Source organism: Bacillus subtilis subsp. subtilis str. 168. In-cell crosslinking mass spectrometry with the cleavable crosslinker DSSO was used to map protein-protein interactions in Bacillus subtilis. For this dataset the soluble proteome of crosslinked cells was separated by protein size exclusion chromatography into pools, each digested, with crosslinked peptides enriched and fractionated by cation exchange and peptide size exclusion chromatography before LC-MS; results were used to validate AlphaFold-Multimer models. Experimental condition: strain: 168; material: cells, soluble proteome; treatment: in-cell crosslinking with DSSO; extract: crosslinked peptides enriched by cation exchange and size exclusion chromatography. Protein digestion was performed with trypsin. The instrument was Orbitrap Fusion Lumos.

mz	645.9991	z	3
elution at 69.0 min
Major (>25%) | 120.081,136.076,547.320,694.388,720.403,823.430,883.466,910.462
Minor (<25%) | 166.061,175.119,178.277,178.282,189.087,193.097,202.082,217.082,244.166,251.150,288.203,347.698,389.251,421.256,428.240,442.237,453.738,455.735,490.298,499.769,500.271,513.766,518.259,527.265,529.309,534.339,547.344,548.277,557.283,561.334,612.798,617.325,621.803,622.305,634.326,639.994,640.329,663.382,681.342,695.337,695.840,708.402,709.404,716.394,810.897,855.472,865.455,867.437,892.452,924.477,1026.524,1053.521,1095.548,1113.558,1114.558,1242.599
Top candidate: LHALLEGYESEFGTTIR [almost certain, 99%]
Mods: none
Molecular formula: C87H134N22O28
Backbone bonds with an ion: 9 of 16
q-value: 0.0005
Source protein: 3D-(3,5/4)-trihydroxycyclohexane-1,2-dione acylhydrolase (Decyclizing) (iolD, A0AC62A0U3)
Protein's organism: Bacillus subtilis
Identified fragments: imm. F at 120.08; imm. Y at 136.08; y1 at 175.12; int(ES-CO) at 189.09; int(ES) at 217.08; b2 at 251.15; y2 at 288.20; y6++ at 347.70; y3 at 389.25; y8++ at 455.74; y4 at 490.30; b9++ at 513.77; y5-H2O at 529.31; y5 at 547.32; b10-H2O++ at 548.28; b10++ at 557.28; b11-H2O++ at 612.80; b11++ at 621.80; b11++ isotope at 622.31; precursor-H2O+++ at 639.99; precursor-NH3+++ at 640.33; y6 at 694.39; b12++ at 695.34; b12++ isotope at 695.84; y7 at 823.43; y8-H2O at 892.45; y8 at 910.46; b9 at 1026.52; b10-H2O at 1095.55; b10 at 1113.56; b10 isotope at 1114.56; b11 at 1242.60